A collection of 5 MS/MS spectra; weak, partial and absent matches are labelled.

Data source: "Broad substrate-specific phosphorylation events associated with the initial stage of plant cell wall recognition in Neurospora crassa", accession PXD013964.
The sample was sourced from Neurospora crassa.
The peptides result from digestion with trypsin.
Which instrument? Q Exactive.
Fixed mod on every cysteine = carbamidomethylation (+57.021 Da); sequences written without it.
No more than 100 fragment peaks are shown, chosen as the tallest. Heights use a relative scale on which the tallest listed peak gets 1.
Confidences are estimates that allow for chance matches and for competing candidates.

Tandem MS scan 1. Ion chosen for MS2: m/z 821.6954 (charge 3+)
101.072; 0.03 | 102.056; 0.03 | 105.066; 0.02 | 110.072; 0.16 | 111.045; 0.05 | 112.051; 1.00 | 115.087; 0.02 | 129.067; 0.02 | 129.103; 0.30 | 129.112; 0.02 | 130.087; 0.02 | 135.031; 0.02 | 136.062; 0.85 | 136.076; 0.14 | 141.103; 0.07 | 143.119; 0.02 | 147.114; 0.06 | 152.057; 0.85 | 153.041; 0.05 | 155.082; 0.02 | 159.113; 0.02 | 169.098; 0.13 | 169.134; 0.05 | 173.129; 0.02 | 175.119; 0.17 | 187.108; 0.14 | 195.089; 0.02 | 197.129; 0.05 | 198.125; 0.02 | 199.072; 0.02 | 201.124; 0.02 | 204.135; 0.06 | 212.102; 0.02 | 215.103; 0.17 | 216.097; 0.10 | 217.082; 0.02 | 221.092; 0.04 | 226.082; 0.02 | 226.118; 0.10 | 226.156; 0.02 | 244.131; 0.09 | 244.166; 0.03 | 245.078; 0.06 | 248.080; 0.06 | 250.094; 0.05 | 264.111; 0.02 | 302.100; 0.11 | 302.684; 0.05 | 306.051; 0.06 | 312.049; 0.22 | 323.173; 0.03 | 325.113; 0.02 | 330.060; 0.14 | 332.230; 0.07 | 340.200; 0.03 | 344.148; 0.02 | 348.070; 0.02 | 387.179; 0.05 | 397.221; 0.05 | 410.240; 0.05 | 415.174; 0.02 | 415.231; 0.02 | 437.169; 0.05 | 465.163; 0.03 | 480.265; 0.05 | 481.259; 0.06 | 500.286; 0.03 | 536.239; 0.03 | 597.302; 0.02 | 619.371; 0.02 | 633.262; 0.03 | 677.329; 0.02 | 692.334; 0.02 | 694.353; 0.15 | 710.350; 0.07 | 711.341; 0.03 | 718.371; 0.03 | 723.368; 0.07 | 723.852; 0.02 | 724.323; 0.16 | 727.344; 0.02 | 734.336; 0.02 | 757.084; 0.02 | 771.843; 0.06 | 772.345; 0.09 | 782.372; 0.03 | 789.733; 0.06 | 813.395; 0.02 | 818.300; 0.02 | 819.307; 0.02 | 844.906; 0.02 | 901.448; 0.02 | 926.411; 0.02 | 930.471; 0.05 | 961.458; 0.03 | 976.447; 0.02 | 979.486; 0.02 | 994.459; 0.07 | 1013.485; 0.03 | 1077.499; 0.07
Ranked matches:
* VDEGYISQGPNKT[Phospho]PDTSM[Oxidation]DKGK 90%
Molecular formula: C99H160N27O42PS; Calculated mass: 2462.0673 Da; Precursor error: -1.2 ppm; Share of listed intensity explained: 17%; Bonds covered: 7 of 21
Marked peaks:
ion	m/z
y1-H2O	129.103
b2	215.103
imm(Y)	136.076
a2	187.108
y10-H3PO4	1077.499
y9	994.459
y3	332.230
y1	147.114
y2	204.135
imm(E)	102.056
y7	782.372
y7-CH4SO	718.371
imm(Q)	101.072
y1-NH3	130.087
y9-H2O	976.447
y16-H3PO4^2	844.906
b3	344.148
b17-H2O^2	926.411
y17-H3PO4^2	901.448

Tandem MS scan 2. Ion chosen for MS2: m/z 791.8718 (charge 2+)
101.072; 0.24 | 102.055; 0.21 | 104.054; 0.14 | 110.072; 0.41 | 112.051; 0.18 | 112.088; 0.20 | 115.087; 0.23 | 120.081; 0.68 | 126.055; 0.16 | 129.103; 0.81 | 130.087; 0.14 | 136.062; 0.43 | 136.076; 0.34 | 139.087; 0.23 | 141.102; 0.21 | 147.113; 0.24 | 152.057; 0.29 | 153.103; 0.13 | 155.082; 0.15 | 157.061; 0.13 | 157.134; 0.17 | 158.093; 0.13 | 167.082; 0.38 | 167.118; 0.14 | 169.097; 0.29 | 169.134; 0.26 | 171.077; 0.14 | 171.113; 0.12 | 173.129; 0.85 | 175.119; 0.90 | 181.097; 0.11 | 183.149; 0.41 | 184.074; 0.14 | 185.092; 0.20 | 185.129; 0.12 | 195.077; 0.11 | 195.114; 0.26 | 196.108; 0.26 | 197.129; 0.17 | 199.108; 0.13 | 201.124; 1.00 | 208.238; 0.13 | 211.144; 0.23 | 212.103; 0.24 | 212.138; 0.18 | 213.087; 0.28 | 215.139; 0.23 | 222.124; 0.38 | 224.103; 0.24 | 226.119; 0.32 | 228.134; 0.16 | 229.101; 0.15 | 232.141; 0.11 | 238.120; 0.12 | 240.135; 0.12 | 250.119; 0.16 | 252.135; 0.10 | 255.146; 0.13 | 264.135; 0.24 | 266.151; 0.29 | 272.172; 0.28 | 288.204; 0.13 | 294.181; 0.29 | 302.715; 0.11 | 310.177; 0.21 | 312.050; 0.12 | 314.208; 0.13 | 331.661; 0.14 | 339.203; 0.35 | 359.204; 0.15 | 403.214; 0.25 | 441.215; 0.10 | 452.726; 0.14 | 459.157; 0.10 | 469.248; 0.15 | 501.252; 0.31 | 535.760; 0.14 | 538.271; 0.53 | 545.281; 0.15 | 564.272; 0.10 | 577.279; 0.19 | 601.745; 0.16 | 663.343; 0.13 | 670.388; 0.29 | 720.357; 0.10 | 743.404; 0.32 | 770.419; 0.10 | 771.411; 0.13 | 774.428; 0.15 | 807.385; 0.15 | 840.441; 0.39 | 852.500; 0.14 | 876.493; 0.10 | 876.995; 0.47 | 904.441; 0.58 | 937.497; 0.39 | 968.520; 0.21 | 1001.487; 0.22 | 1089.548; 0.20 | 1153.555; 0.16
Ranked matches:
* SLLTS[Phospho]PPSGM[Oxidation]LPMR 85%
* SLLT[Phospho]SPPSGM[Oxidation]LPMR 15%
The fragments leave the site open.
Molecular formula: C64H112N17O23PS2; Calculated mass: 1581.7296 Da; Precursor error: -0.4 ppm; Share of listed intensity explained: 26%; Bonds covered: 9 of 13
Marked peaks (first sequence):
ion	m/z
b2	201.124
y1	175.119
a2	173.129
y8	904.441
y8-CH4SO	840.441
y9-CH4SO	937.497
y9^2	501.252
y3	403.214
y9	1001.487
imm(R-NH3)	112.088
y9-CH4SO^2	469.248
y7	807.385
imm(M)	104.054
y8^2	452.726
y10-H3PO4^2	535.760
y5	663.343
y1-NH3	158.093
b3	314.208
y6	720.357

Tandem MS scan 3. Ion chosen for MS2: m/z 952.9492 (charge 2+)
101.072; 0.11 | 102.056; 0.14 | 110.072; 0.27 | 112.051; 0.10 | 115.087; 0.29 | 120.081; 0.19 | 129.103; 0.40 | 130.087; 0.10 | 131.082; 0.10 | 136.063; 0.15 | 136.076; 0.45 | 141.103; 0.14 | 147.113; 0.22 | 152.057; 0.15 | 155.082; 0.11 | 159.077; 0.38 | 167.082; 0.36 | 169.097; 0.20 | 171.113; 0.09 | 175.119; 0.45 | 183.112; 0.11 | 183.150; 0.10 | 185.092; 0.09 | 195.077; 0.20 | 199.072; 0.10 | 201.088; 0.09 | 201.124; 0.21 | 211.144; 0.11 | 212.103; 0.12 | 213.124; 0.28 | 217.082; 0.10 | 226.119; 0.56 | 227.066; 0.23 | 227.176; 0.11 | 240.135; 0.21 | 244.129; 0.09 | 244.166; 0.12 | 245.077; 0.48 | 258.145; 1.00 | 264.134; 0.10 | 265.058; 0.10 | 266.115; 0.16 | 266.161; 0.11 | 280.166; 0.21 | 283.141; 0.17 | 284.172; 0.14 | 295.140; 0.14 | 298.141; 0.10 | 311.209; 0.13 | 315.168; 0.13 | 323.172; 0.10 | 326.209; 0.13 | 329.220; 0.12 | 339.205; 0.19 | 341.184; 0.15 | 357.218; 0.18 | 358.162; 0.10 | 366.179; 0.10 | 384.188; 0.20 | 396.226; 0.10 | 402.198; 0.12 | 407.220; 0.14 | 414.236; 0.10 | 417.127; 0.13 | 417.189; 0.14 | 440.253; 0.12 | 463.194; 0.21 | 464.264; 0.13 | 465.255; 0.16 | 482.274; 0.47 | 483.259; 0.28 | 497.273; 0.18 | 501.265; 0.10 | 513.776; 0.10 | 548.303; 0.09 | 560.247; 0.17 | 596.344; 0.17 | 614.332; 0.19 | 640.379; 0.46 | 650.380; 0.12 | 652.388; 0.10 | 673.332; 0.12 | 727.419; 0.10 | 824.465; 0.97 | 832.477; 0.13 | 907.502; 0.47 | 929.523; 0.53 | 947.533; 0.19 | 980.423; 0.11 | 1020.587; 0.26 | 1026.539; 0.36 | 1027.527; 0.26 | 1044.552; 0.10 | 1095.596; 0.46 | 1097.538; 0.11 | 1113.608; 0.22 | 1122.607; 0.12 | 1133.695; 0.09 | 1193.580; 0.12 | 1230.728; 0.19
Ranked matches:
* SAVVGSLPS[Phospho]PPAS[Phospho]LPTHK 50%
* SAVVGS[Phospho]LPSPPAS[Phospho]LPTHK 25%
* SAVVGS[Phospho]LPS[Phospho]PPASLPTHK 20%
The fragments leave the site open.
Marked peaks (first sequence):
ion	m/z
b3	258.145
internal-VGS-H2O	226.119
y9-H3PO4	929.523
y4	482.274
y1-H2O	129.103
b2	159.077
b6-H2O	483.259
imm(H)	110.072
y1	147.113
b3-H2O	240.135
b4-H2O	339.205
b4	357.218
b7-H2O	596.344
y2	284.172
y4-H2O	464.264
y8-H3PO4	832.477
y11-H3PO4	1193.580
a4	329.220
y2-H2O	266.161
y1-NH3	130.087
b5	414.236
b6	501.265
b5-H2O	396.226
a2	131.082
internal-VGS	244.129

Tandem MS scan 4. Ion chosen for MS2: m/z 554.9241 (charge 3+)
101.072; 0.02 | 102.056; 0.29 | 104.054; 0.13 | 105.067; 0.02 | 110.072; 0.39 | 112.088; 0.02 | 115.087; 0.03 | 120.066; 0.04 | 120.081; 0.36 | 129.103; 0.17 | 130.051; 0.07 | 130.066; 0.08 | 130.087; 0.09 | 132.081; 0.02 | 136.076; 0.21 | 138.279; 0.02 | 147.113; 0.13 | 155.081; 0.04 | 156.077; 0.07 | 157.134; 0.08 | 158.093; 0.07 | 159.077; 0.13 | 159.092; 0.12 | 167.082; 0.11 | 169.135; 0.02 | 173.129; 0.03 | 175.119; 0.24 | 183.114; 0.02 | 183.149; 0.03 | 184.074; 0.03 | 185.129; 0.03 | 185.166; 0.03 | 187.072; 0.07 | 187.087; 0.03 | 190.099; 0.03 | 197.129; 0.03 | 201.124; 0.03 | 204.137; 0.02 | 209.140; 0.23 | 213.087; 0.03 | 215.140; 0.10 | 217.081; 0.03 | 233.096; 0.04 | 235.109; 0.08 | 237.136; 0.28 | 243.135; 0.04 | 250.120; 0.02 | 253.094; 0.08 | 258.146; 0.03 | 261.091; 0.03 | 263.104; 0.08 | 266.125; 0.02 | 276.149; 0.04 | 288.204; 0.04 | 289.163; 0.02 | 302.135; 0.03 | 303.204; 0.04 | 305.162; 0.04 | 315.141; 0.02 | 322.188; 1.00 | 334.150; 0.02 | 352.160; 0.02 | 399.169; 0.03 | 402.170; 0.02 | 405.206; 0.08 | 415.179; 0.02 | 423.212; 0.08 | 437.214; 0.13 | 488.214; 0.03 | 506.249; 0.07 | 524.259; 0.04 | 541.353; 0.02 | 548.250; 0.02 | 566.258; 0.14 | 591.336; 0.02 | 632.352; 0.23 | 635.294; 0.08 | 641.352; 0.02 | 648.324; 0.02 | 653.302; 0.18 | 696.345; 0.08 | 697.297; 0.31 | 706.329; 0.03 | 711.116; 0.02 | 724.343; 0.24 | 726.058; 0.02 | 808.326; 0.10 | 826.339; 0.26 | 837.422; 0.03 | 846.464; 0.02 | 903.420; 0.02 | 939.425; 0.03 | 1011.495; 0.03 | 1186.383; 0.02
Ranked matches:
* HVWTEALEMEDFR 99%
Molecular formula: C74H107N19O23S; Calculated mass: 1661.7508 Da; Precursor error: -0.2 ppm; Share of listed intensity explained: 69%; Bonds covered: 11 of 12
Marked peaks:
ion	m/z
y2	322.188
imm(H)	110.072
imm(F)	120.081
y5	697.297
imm(E)	102.056
b2	237.136
y6	826.339
y1	175.119
b6	724.343
a2	209.140
b5	653.302
y4	566.258
imm(M)	104.054
y3	437.214
imm(W)	159.092
y6-H2O	808.326
internal-LE-CO	215.140
internal-AL-CO	157.134
b5-H2O	635.294
b3	423.212
internal-DF-CO	235.109
b3-H2O	405.206
a6	696.345
internal-DF	263.104
b4-H2O	506.249
y1-NH3	158.093
b4	524.259
y2-NH3	305.162
internal-LE	243.135
internal-EM-CO	233.096
internal-AL	185.129
internal-TEA	302.135
b6-H2O	706.329
b7	837.422
internal-EM	261.091
internal-WTEA	488.214
y7	939.425
y4-H2O	548.250
imm(R-NH3)	112.088

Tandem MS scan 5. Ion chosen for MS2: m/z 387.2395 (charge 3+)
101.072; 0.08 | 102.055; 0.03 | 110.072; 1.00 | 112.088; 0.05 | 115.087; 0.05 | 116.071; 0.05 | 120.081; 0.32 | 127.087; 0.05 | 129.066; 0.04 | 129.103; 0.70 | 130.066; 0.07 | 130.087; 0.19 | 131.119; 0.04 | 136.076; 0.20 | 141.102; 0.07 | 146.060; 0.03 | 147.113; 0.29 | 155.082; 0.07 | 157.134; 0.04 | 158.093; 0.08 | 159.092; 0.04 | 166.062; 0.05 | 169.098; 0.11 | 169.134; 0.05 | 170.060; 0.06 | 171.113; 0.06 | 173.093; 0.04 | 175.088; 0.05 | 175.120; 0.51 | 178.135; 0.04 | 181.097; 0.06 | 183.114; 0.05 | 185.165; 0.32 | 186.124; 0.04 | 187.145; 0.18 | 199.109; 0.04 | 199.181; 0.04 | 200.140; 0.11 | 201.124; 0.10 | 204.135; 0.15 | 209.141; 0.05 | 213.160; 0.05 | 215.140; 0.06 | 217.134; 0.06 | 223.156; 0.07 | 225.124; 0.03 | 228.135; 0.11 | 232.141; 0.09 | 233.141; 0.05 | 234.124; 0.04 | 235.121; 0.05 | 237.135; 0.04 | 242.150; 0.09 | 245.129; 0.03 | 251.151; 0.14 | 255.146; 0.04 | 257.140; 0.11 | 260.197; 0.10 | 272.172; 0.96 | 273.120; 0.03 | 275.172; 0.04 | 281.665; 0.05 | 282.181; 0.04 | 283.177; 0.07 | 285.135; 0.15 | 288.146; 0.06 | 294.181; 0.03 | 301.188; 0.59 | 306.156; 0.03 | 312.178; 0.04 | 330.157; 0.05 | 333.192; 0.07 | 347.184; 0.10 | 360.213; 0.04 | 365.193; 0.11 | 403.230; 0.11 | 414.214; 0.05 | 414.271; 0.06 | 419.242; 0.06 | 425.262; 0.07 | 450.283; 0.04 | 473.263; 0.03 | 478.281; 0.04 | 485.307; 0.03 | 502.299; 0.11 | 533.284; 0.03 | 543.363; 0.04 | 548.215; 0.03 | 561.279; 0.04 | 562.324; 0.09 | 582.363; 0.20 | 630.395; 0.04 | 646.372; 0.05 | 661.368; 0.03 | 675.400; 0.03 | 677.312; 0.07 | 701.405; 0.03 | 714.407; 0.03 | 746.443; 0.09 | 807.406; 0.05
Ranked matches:
* VINLHPALPGK isolated at M+1 90%
Molecular formula: C54H91N15O13; Calculated mass: 1157.6921 Da; Share of listed intensity explained: 38%; Bonds covered: 8 of 10
Marked peaks:
ion	m/z
imm(H)	110.072
y1-H2O	129.103
y3	301.188
a2	185.165
y1	147.113
y6	582.363
y1-NH3	130.087
y2	204.135
internal-NLH	365.193
y3-H2O	283.177
y4	414.271
internal-LHPA	419.242
b2	213.160
y2-H2O	186.124
internal-PAL	282.181
internal-INLH	478.281
y7^2	360.213
y5	485.307
internal-HPA	306.156